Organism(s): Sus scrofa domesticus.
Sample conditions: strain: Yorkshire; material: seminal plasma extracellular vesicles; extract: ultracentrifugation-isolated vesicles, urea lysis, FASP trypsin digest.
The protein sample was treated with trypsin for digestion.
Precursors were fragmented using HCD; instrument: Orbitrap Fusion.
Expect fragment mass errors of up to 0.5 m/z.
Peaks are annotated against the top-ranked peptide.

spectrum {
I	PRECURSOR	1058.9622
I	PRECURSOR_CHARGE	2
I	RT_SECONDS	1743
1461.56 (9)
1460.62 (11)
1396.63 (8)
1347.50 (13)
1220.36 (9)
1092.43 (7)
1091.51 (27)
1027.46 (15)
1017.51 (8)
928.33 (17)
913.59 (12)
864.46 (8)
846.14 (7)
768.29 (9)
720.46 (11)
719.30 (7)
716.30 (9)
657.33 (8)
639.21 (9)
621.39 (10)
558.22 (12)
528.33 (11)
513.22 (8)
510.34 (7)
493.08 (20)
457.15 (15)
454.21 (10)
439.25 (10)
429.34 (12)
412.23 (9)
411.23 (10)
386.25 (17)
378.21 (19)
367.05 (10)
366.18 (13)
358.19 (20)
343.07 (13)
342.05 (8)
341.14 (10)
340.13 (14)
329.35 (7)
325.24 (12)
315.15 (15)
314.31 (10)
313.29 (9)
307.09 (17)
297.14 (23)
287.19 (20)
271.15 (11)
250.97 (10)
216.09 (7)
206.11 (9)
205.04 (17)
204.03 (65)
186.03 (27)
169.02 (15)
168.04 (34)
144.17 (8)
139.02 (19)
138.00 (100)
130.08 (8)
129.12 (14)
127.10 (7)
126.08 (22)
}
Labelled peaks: {"y(1)-18": 129.12, "a(3)": 287.19, "b(3)-18": 297.14, "y(2)": 307.09, "b(3)": 315.15, "a(4)": 358.19, "y(3)": 378.21, "b(4)": 386.25, "b(5)-18": 439.25, "b(5)": 457.15, "y(4)": 493.08, "b(6)-18": 510.34, "b(6)": 528.33, "y(5)": 621.39, "b(7)-18": 639.21, "b(7)": 657.33, "y(6)": 768.29, "y(7)": 928.33, "y(8)": 1091.51, "y(8) isotope": 1092.43, "y(10)": 1347.50, "y(11)": 1460.62, "y(11) isotope": 1461.56}
Top candidate: VSQAAAELQQYC[Carbamidomethyl]M[Oxidation]QN[Deamidated]AC[Carbamidomethyl]K (probable, 95%)
Mods: carbamidomethylation on C12, oxidation on M13, deamidation on N15 and carbamidomethylation on C17; Molecular formula: C85H137N25O32S3; Mass error: +3.5 ppm; Intensity explained: 35%; Bonds covered: 13 of 17; Neutral mass: 2115.910 Da; Order not shown by the fragments: V1-Q3, C17-K18